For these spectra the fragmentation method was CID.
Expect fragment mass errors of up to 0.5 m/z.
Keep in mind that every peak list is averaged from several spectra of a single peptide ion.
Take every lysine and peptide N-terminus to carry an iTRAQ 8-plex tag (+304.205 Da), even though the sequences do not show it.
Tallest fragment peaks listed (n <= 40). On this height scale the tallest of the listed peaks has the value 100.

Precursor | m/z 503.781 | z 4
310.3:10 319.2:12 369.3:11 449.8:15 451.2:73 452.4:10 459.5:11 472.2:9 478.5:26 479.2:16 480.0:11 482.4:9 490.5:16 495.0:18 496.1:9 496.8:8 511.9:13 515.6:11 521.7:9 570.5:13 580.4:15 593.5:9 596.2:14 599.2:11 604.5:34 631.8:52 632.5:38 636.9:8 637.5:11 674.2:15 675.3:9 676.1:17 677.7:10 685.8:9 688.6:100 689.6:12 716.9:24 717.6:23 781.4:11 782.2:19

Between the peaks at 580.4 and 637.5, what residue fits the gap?
The gap amounts to 57.1; the matching residue is glycine (G) at residue mass 57.0.

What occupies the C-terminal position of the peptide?
Lysine (K)

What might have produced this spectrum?
ANSYSVHGAALGEK (prob. 99%)

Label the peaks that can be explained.
451.2  y1
452.4  y1 isotope
490.5  b2
580.4  y2
593.5  y9^2
631.8  b10^2
636.9  y10^2
637.5  y3
688.6  b11^2
716.9  b12^2
781.4  b13^2

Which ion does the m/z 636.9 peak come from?
The signal at m/z 636.9 is annotated y10^2: the last 10 residues (SVHGAALGEK), charge 2+.

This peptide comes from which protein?
Transketolase-1, chloroplastic (TKL-1, Q8RWV0), residues 334 to 347; number of other genes with the same peptide: 1.

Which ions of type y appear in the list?
y1, y2, y3, y9 and y10.

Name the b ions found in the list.
b2, b10, b11, b12 and b13.